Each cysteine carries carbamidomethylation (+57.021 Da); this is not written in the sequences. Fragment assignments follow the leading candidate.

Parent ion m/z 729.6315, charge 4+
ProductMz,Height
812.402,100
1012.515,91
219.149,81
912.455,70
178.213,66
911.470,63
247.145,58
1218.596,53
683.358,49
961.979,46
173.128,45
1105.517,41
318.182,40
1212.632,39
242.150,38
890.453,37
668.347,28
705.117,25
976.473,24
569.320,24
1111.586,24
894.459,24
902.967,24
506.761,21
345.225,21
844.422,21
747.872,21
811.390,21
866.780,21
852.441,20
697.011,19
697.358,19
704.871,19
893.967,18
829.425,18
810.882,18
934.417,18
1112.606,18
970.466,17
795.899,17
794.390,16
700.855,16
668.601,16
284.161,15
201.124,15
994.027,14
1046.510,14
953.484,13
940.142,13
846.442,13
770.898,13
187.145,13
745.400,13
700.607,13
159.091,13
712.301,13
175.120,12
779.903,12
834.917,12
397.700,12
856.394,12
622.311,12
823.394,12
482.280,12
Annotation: 175.120 -> y1, 345.225 -> y3, 482.280 -> y4, 569.320 -> y5, 683.358 -> y6, 812.402 -> y7, 911.470 -> y8, 1012.515 -> y9, 506.761 -> y9 2+, 1111.586 -> y10, 1212.632 -> y11, 866.780 -> y23 3+, 890.453 -> y24 3+, 247.145 -> b2, 318.182 -> b3, 795.899 -> b14 2+, 852.441 -> b15 2+, 902.967 -> b16 2+, 794.390 -> y7-H2O, 397.700 -> y7-H2O 2+, 704.871 -> y13-H2O 2+, 893.967 -> b16-H2O 2+, 994.027 -> b18-H2O 2+, 219.149 -> a2, 173.128 -> int TV-CO, 201.124 -> int TV
Proposed peptides:
1. VFALDQKMRPSTDTITVTVENSHGLR (high)
PTMs: none
Chemical formula: C125H207N37O41S
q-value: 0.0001
Precursor neutral mass: 2914.497 Da
Order not shown by the fragments: V1-F2, L4-T14, G24-L25

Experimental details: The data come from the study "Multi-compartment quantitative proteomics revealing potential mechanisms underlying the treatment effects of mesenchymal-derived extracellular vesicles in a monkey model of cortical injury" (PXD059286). The sample was prepared from Macaca mulatta. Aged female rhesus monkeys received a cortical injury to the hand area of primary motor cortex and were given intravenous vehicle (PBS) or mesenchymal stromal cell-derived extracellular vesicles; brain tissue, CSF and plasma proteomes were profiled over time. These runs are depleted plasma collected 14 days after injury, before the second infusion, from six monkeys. Peptides were produced with trypsin as the protease. Measured on Orbitrap Fusion Lumos (HCD).